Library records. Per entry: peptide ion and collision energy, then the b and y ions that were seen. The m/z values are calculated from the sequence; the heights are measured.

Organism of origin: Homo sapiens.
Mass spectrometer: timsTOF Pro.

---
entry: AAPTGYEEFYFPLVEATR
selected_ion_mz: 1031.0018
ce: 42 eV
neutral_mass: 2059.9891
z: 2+
mzs: [347.204, 398.203, 476.246, 688.399, 690.309, 785.452, 819.352, 932.520, 1095.583, 1129.484, 1242.652, 1276.552, 1500.737]
intensities: [71, 44, 64, 50, 60, 29, 95, 91, 100, 7, 63, 95, 31]
ann: ["y3", "b5", "y4", "y6", "b7", "y7", "b8", "y8", "y9", "b10", "y10", "b11", "y12"]

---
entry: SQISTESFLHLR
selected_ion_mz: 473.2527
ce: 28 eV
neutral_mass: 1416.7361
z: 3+
mzs: [216.098, 425.262, 501.772, 538.346, 545.288, 601.830, 685.414, 772.446, 901.489, 1002.537, 1089.569]
intensities: [39, 62, 6, 100, 55, 49, 26, 43, 74, 45, 36]
ann: ["b2", "y3", "y8^2", "y4", "y9^2", "y10^2", "y5", "y6", "y7", "y8", "y9"]

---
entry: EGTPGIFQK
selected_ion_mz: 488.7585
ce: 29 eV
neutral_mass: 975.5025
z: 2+
mzs: [275.171, 422.240, 535.324, 592.345, 689.398, 847.467]
intensities: [43, 33, 25, 45, 100, 35]
ann: ["y2", "y3", "y4", "y5", "y6", "y8"]

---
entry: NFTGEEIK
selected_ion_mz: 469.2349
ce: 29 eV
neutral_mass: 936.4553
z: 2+
mzs: [260.197, 518.282, 575.304, 676.351, 823.420]
intensities: [29, 27, 100, 72, 26]
ann: ["y2", "y4", "y5", "y6", "y7"]

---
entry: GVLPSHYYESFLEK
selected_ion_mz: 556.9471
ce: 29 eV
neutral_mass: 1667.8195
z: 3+
mzs: [389.239, 536.308, 608.288, 623.340, 651.804, 700.330, 752.383, 754.388, 756.872, 915.446, 917.452, 1078.509]
intensities: [37, 25, 48, 35, 72, 100, 46, 36, 37, 27, 33, 15]
ann: ["y3", "y4", "y9^2", "y5", "y10^2", "y11^2", "y6", "b7", "y12^2", "y7", "b8", "y8"]

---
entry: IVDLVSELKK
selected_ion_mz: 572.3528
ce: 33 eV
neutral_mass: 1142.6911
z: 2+
mzs: [213.160, 275.208, 388.292, 517.334, 604.366, 703.435, 816.519, 931.546, 1030.614]
intensities: [56, 56, 23, 50, 25, 100, 18, 30, 59]
ann: ["b2", "y2", "y3", "y4", "y5", "y6", "y7", "y8", "y9"]

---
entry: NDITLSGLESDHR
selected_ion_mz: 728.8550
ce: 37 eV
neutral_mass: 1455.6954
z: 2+
mzs: [230.077, 312.178, 343.161, 427.205, 444.209, 514.237, 557.293, 643.279, 756.363, 813.385, 900.417, 943.473, 1013.501, 1114.549, 1227.633, 1282.591]
intensities: [87, 31, 49, 61, 31, 32, 46, 47, 41, 68, 100, 45, 26, 44, 26, 22]
ann: ["b2", "y2", "b3", "y3", "b4", "y4", "b5", "y5", "y6", "y7", "y8", "b9", "y9", "y10", "y11", "b12"]

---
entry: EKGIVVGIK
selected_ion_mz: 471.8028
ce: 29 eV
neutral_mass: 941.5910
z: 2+
mzs: [260.197, 317.218, 416.287, 515.355, 527.319, 626.387, 628.439, 683.409, 685.461]
intensities: [13, 38, 32, 14, 16, 13, 5, 12, 100]
ann: ["y2", "y3", "y4", "y5", "b5", "b6", "y6", "b7", "y7"]

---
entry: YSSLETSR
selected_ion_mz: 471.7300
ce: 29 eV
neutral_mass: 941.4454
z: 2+
mzs: [363.199, 492.241, 605.325, 692.357, 779.389]
intensities: [35, 36, 71, 100, 55]
ann: ["y3", "y4", "y5", "y6", "y7"]

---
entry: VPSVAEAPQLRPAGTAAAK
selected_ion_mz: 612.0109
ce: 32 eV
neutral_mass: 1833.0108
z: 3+
mzs: [289.187, 383.229, 461.272, 583.309, 590.844, 626.362, 686.383, 687.380, 690.883, 726.402, 737.904, 773.423, 775.936, 808.941, 819.452, 867.979, 879.457, 955.568, 1180.680]
intensities: [89, 80, 89, 74, 96, 100, 45, 18, 65, 88, 65, 82, 95, 15, 59, 87, 27, 44, 70]
ann: ["y3", "b4", "y5", "b6", "y12^2", "y13^2", "y8", "b14^2", "y14^2", "y15^2", "b15^2", "b16^2", "y16^2", "b17^2", "y17^2", "y18^2", "b9", "y10", "y12"]

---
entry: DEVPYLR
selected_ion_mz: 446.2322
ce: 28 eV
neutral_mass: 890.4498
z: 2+
mzs: [245.077, 288.203, 451.266, 548.319, 647.388]
intensities: [22, 21, 19, 100, 32]
ann: ["b2", "y2", "y3", "y4", "y5"]

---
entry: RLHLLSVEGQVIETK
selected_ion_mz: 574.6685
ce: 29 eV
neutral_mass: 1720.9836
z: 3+
mzs: [317.213, 360.729, 377.203, 407.251, 452.243, 474.785, 490.287, 503.296, 520.335, 567.325, 589.356, 616.859, 633.419, 717.414, 720.452, 774.436, 819.520, 903.478, 948.562, 1002.547, 1089.579, 1133.643, 1202.663, 1345.795]
intensities: [75, 94, 65, 30, 54, 65, 100, 89, 39, 67, 48, 59, 93, 43, 49, 51, 40, 40, 38, 41, 12, 28, 38, 6]
ann: ["b5^2", "b6^2", "y3", "b3", "y8^2", "b8^2", "y4", "b9^2", "b4", "b10^2", "y5", "b11^2", "b5", "y6", "b6", "y7", "b7", "y8", "b8", "y9", "y10", "b10", "y11", "b12"]

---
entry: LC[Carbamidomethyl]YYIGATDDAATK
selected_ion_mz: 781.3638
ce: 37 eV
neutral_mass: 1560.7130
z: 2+
mzs: [274.122, 319.198, 390.235, 437.185, 505.262, 600.249, 620.289, 713.333, 721.336, 770.354, 792.373, 841.391, 849.395, 962.479, 1125.542, 1288.606, 1448.636]
intensities: [37, 16, 15, 50, 16, 44, 30, 14, 10, 19, 19, 11, 100, 49, 20, 9, 13]
ann: ["b2", "y3", "y4", "b3", "y5", "b4", "y6", "b5", "y7", "b6", "y8", "b7", "y9", "y10", "y11", "y12", "y13"]